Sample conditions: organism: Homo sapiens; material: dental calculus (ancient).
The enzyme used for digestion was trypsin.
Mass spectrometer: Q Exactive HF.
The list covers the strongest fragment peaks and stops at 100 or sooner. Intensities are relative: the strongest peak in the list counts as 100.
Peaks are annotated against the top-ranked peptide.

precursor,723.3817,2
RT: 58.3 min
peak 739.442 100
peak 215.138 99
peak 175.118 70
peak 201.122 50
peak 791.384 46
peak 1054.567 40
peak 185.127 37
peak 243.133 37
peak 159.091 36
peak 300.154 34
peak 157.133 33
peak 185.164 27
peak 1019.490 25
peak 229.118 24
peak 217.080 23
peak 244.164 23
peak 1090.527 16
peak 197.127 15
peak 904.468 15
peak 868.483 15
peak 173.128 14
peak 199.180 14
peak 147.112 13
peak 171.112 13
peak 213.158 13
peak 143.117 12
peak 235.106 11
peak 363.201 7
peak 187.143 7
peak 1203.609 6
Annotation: {"175.12": "y1", "791.38": "y7", "904.47": "y8", "1019.49": "y9", "1090.53": "y10", "1203.61": "y11", "243.13": "b2", "215.14": "a2", "300.15": "int(LAD)"}
Interpretation: EILADLGELDTTR [99%]
PTMs: none
Intensity explained: 40%
Observed mass: 1444.749 Da
Residues whose order the peaks leave open: E1-I2, G7-T12